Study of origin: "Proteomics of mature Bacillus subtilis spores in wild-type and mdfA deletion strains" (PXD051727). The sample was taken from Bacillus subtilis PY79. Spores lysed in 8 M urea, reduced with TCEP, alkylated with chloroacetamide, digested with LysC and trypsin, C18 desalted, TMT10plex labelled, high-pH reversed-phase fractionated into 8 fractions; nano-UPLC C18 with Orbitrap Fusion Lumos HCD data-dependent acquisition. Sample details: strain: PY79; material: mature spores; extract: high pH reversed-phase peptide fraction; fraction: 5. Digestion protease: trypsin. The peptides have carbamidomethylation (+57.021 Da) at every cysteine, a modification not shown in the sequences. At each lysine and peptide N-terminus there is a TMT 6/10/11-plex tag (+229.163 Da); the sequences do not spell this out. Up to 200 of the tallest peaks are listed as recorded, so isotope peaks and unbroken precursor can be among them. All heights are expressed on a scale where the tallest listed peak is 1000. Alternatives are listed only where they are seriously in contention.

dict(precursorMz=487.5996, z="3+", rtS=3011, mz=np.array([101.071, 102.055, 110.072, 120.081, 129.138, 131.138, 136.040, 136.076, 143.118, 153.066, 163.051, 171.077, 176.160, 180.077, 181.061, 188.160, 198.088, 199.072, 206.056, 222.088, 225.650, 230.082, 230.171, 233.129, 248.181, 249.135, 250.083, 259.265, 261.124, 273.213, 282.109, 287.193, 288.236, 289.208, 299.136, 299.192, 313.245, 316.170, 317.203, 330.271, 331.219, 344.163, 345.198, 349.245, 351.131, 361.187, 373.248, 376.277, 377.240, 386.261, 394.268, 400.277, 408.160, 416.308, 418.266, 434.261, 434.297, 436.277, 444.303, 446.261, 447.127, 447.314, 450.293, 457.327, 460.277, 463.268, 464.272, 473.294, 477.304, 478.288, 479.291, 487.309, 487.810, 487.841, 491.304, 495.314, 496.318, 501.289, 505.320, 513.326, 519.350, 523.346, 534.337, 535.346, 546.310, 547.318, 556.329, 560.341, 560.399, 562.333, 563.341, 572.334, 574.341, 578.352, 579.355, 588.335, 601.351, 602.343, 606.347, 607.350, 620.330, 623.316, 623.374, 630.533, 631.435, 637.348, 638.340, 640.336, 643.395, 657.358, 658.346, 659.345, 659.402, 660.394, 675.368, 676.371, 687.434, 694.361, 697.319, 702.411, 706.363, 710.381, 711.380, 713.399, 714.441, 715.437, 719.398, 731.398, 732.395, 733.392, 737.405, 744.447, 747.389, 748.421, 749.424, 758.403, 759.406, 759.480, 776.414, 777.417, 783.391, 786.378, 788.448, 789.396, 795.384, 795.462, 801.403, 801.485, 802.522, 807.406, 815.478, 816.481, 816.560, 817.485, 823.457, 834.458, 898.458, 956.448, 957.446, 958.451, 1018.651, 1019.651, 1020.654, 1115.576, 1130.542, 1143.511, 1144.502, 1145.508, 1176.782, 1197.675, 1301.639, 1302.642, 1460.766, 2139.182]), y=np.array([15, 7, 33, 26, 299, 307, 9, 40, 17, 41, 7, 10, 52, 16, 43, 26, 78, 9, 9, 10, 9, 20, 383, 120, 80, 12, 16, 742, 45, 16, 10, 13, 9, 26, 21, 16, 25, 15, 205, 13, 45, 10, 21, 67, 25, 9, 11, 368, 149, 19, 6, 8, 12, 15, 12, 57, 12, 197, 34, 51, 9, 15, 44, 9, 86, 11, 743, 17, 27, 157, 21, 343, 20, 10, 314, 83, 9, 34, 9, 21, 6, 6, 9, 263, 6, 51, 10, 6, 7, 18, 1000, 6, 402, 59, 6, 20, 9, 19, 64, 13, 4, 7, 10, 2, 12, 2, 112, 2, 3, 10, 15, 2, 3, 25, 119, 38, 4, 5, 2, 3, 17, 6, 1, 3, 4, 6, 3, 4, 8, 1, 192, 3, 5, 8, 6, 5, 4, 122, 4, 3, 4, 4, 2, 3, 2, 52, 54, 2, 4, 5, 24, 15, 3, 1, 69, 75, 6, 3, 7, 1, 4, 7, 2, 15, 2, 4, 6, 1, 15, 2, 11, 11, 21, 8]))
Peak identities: y1 +K at 376.277, y2 +D at 491.304, y3 +M[Oxidation] at 638.340, y4 +Y at 801.403, y5 +P at 898.458, b1 +S at 317.203, b2 +F at 464.272, b3 +V at 563.341, b4 +P at 660.394, b5 +Y at 823.457, y2-H2O at 473.294, y3-CH4SO at 574.341, y3-H2O at 620.330, y4-CH4SO at 737.405, y4-H2O at 783.391, y5-CH4SO at 834.458, b2-H2O at 446.261, a1 at 289.208, a2 at 436.277, a3 at 535.346, a5 at 795.462, int PY-CO at 233.129, int PY at 261.124, int PYM[Oxidation] at 408.160, imm(F) at 120.081, imm(Y) at 136.076, intact tag at 230.171, tag reporter at 129.138, tag reporter at 131.138
Suggested sequence: SFVPYM[Oxidation]DK [confident, 99%]
Mods: oxidation on M6; Calculated mass: 1459.7787 Da; Matched intensity: 59%; Backbone bonds with an ion: 7 of 7; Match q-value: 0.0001; Organism: Bacillus subtilis